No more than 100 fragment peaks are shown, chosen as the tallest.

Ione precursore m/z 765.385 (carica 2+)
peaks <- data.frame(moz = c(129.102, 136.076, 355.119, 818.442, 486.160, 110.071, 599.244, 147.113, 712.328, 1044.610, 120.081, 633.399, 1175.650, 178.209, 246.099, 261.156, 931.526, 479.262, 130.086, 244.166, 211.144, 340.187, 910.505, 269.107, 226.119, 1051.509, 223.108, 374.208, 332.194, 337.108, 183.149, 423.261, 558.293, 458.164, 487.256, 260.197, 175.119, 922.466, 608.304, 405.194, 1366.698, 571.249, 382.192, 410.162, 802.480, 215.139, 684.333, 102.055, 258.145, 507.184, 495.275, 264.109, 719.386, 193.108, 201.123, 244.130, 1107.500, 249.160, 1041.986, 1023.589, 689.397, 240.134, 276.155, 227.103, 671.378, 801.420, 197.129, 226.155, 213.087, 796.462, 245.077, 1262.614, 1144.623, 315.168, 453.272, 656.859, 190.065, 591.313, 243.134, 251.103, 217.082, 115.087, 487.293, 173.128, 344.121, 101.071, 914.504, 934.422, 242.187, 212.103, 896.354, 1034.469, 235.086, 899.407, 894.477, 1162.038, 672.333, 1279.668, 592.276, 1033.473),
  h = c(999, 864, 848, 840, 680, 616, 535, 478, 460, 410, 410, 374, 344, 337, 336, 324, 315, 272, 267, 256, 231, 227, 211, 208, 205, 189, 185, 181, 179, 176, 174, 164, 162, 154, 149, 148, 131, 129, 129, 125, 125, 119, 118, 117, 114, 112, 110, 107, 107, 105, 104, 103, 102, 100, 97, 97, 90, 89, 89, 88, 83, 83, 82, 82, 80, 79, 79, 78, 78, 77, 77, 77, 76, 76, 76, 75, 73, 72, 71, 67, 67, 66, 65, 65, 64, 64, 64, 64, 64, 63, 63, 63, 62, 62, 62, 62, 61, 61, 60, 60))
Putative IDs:
- GC[Carbamidomethyl]HMILPIEFANK [99%]
Share of listed intensity explained: 62%
Backbone bonds with an ion: 11 of 12
Peak identities: y1 at 147.113, y2 at 261.156, y3 at 332.194, y4 at 479.262, y5 at 608.304, y7 at 818.442, y8 at 931.526, y9 at 1044.610, y10 at 1175.650, y11(2+) at 656.859, b3 at 355.119, b4 at 486.160, b5 at 599.244, b6 at 712.328, b7(2+) at 405.194, b8 at 922.466, b9 at 1051.509, y1-H2O at 129.102, y1-NH3 at 130.086, y2-NH3 at 244.130, y3-NH3 at 315.168, y7-NH3 at 801.420, y8-NH3 at 914.504, b3-H2O at 337.108, a2 at 190.065, a4 at 458.164, a5 at 571.249, a6 at 684.333, a8 at 894.477, int LP-CO at 183.149, int LP at 211.144, int IE-CO at 215.139, int IE at 243.134, int HM at 269.107, int PIE at 340.187, int HMI at 382.192, int LPIE at 453.272, int PIEF at 487.256, int HMIL at 495.275, int PIEFA at 558.293, int PIEFAN at 672.333, Imm-E at 102.055, Imm-H at 110.071, Imm-F at 120.081

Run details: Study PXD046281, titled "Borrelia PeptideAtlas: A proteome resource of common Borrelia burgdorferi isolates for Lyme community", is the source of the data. The sample was taken from Borreliella burgdorferi. Experimental condition: run type: fraction series; strain: B31-5A4; extract: total proteome, high pH reversed-phase fractionation; fraction: fraction 11.